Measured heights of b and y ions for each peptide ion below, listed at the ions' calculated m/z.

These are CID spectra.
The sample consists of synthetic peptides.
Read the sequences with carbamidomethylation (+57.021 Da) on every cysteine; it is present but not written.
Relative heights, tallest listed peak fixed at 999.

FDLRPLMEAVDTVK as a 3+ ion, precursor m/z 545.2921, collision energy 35
174.118 [1] = y3^2
231.632 [3] = y4^2
246.181 [10] = y2
263.103 [130] = b2
266.648 [11] = b4^2
281.166 [13] = y5^2
315.174 [9] = b5^2
316.684 [26] = y6^2
347.229 [53] = y3
376.187 [18] = b3
381.206 [40] = y7^2
437.236 [251] = b7^2
446.726 [103] = y8^2
462.256 [159] = y4
501.758 [310] = b8^2
503.268 [20] = y9^2
532.288 [108] = b4
537.276 [218] = b9^2
551.794 [19] = y10^2
561.324 [225] = y5
586.810 [77] = b10^2
629.341 [12] = b5
629.845 [129] = y11^2
632.361 [380] = y6
644.324 [38] = b11^2
686.387 [999] = y12^2
694.848 [21] = b12^2
742.425 [149] = b6
743.900 [267] = y13^2
744.382 [194] = b13^2
761.404 [338] = y7
873.465 [114] = b7
892.444 [42] = y8
1002.508 [23] = b8
1005.529 [5] = y9
1073.545 [13] = b9
1102.581 [6] = y10
1172.613 [1] = b10

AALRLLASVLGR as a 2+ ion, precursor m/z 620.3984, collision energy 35
175.119 [28] = y1
232.140 [65] = y2
256.166 [48] = b3
345.224 [86] = y3
355.240 [16] = b7^2
358.227 [4] = y7^2
398.756 [26] = b8^2
412.267 [278] = b4
414.769 [10] = y8^2
444.293 [101] = y4
448.290 [70] = b9^2
492.819 [123] = y9^2
525.351 [96] = b5
531.325 [339] = y5
533.343 [17] = b11^2
549.361 [124] = y10^2
602.362 [999] = y6
638.435 [123] = b6
709.472 [147] = b7
715.446 [728] = y7
796.504 [209] = b8
828.530 [926] = y8
895.572 [529] = b9
984.631 [9] = y9
1008.656 [364] = b10
1065.678 [392] = b11
1097.715 [2] = y10

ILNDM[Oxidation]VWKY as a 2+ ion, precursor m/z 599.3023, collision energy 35
182.081 [111] = y1
227.175 [181] = b2
298.166 [52] = y4^2
310.176 [581] = y2
341.218 [61] = b3
429.197 [7] = y6^2
456.245 [75] = b4
486.218 [88] = y7^2
496.255 [351] = y3
508.765 [237] = b8^2
542.760 [98] = y8^2
603.281 [27] = b5
702.349 [273] = b6
742.359 [103] = y5
857.386 [151] = y6
888.428 [999] = b7
971.429 [945] = y7
1016.523 [379] = b8
1084.513 [78] = y8

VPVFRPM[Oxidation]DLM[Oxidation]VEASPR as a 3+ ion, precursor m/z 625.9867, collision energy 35
180.106 [2] = y3^2
197.128 [39] = b2
272.172 [14] = y2
280.145 [1] = y5^2
296.197 [24] = b3
300.187 [2] = b5^2
329.680 [19] = y6^2
348.713 [1] = b6^2
359.204 [51] = y3
403.197 [41] = y7^2
422.231 [4] = b7^2
430.241 [184] = y4
443.265 [13] = b4
459.739 [41] = y8^2
479.744 [51] = b8^2
517.253 [6] = y9^2
536.286 [66] = b9^2
559.283 [198] = y5
599.366 [79] = b5
609.804 [155] = b10^2
639.297 [61] = y11^2
658.352 [229] = y6
659.338 [112] = b11^2
696.419 [1] = b6
717.347 [94] = y12^2
723.860 [69] = b12^2
759.378 [79] = b13^2
790.882 [612] = y13^2
805.387 [119] = y7
840.416 [999] = y14^2
843.455 [11] = b7
888.942 [425] = y15^2
918.471 [31] = y8
958.482 [23] = b8
1033.498 [6] = y9
1071.566 [17] = b9
1180.534 [1] = y10
1218.601 [13] = b10
1277.586 [1] = y11
1317.669 [2] = b11

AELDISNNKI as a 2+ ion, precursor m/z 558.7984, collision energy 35
201.087 [397] = b2
260.197 [67] = y2
288.161 [14] = y5^2
314.171 [204] = b3
344.703 [14] = y6^2
374.240 [87] = y3
402.217 [8] = y7^2
429.198 [463] = b4
458.759 [513] = y8^2
488.283 [260] = y4
493.251 [438] = b9^2
523.280 [133] = y9^2
542.282 [932] = b5
575.315 [999] = y5
629.314 [156] = b6
688.399 [397] = y6
743.357 [48] = b7
803.426 [640] = y7
857.400 [107] = b8
916.510 [738] = y8
985.495 [262] = b9
1045.552 [3] = y9